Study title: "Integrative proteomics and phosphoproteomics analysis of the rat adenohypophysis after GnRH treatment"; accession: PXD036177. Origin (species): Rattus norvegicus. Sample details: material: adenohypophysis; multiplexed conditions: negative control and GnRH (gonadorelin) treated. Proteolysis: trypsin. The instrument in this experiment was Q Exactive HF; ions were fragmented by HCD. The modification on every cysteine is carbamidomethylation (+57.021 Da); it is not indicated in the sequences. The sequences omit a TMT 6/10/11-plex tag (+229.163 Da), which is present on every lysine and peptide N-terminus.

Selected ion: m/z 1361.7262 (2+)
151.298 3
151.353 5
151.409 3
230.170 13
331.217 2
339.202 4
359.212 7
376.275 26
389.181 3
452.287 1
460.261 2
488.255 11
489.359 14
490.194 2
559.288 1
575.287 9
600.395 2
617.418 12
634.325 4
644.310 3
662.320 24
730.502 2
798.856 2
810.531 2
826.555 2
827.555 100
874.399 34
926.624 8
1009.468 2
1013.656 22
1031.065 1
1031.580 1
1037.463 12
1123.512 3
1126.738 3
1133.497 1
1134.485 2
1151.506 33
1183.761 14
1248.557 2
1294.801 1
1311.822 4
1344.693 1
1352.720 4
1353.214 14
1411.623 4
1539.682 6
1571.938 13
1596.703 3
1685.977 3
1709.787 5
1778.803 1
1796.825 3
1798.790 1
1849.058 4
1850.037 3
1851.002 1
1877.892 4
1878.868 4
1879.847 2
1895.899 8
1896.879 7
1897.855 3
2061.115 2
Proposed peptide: EESSPDYNPYQGISVPLQLK [almost certain]
Modifications: only the fixed ones
Molecular formula: C117[13C]8H194N26[15N]2O39
Monoisotopic mass: 2721.4267 Da
Precursor mass error: +4.1 ppm
Matched intensity: 93%
Order not fixed by the main ion series: P5-D6
Fragment matches:
- 376.275: y1+
- 489.359: y2+
- 617.418: y3+
- 730.502: y4+
- 827.555: y5+
- 926.624: y6+
- 1013.656: y7+
- 1126.738: y8+
- 1183.761: y9+
- 1311.822: y10+
- 1571.938: y12+
- 1685.977: y13+
- 1849.058: y14+
- 2061.115: y16+
- 1031.065: y16++
- 359.212: b1+
- 488.255: b2+
- 575.287: b3+
- 662.320: b4+
- 874.399: b6+
- 1037.463: b7+
- 1151.506: b8+
- 1248.557: b9+
- 1411.623: b10+
- 1539.682: b11+
- 1596.703: b12+
- 1709.787: b13+
- 1796.825: b14+
- 1895.899: b15+
- 600.395: y3-NH3+
- 810.531: y5-NH3+
- 1294.801: y10-NH3+
- 644.310: b4-H2O+
- 1133.497: b8-H2O+
- 1134.485: b8-NH3+
- 1778.803: b14-H2O+
- 1877.892: b15-H2O+
- 1878.868: b15-NH3+
- 331.217: a1+
- 460.261: a2+
- 634.325: a4+
- 1009.468: a7+
- 1123.512: a8+
- 1352.720: precursor-H2O++
- 1353.214: precursor-NH3++
- 339.202: PLQ internal
- 389.181: PYQ internal
- 452.287: PLQL internal
- 490.194: PDYN internal
- 559.288: PYQGI internal
- 230.170: whole tag